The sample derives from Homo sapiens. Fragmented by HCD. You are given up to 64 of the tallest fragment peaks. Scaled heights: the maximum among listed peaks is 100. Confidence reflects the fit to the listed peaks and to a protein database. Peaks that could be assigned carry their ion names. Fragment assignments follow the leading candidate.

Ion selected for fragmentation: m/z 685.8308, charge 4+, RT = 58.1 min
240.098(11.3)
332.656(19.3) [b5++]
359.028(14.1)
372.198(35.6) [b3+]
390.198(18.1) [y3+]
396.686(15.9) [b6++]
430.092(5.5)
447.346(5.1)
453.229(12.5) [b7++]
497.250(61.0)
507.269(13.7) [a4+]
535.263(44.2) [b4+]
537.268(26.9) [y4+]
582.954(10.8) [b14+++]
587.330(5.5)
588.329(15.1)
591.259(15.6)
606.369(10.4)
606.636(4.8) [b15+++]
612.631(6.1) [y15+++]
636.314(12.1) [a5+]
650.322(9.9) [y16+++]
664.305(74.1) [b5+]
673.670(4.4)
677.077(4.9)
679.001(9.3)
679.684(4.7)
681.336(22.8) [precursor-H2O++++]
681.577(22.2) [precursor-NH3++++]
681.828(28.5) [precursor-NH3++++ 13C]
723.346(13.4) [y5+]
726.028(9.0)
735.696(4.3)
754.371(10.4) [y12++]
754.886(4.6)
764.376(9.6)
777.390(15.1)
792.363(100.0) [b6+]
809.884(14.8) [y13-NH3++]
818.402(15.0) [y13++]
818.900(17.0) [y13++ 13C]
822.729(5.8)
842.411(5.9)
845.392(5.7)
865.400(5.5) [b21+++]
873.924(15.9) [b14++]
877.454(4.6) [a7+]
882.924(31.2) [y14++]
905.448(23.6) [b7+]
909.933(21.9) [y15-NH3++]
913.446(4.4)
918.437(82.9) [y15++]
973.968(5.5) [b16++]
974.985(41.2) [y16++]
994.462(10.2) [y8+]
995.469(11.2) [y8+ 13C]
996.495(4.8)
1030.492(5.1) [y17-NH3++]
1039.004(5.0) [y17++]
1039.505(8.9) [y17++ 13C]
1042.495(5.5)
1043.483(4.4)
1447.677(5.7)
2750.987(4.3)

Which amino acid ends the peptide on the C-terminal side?
K, lysine.

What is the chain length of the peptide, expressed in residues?
It has 22 residues.

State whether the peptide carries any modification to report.
No modification to report.

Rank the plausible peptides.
{"RSQYEQLAEQNRKDAEAWFNEK": "99%"}

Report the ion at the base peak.
What appears at m/z 792.363 is b6+, namely the first 6 residues (RSQYEQ), charge 1+.

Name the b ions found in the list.
b3, b4, b5, b6, b7, b14, b15, b16 and b21.